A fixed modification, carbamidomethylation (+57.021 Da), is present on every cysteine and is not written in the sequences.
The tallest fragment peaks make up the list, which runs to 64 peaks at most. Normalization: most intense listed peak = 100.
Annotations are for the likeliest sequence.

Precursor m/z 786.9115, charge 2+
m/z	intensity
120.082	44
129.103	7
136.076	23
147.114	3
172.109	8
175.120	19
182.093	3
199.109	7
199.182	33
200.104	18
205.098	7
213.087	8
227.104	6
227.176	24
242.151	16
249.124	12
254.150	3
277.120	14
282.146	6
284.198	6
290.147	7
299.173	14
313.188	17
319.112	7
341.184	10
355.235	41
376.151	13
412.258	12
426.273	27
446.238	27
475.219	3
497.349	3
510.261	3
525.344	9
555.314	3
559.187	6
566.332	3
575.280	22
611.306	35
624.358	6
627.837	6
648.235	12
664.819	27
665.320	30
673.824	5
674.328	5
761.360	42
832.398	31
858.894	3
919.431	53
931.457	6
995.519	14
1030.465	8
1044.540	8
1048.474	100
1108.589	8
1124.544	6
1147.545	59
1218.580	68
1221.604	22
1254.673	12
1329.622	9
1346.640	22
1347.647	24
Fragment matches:
internal QA-CO	172.109
y(1)	175.120
a(2)	199.182
internal QA	200.104
b(2)	227.176
internal LQ	242.151
y(2)	290.147
internal QAV	299.173
internal LQA	313.188
b(3)	355.235
internal LQAV	412.258
b(4)	426.273
y(4)	446.238
a(5)	497.349
b(5)	525.344
y(5)	575.280
y(12)-H2O^2	664.819
y(12)-H2O^2 M+1	665.320
y(12)^2	673.824
y(12)^2 M+1	674.328
y(6)	761.360
y(7)	832.398
y(8)	919.431
y(9)-H2O	1030.465
y(9)	1048.474
y(10)	1147.545
y(11)	1218.580
y(12)-NH3	1329.622
y(12)	1346.640
y(12) M+1	1347.647
Hits:
  ILQAVESAWEGVDR: 0.99
Formula: C69H109N19O23; Protein: Activating signal cointegrator 1 complex subunit 2 (ASCC2, Q9H1I8); Taxon: Homo sapiens; Measured neutral mass: 1571.808 Da; Residues whose order the peaks leave open: G11-V12

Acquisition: In terms of species, the sample is from Homo sapiens. Ion dissociation was performed by HCD.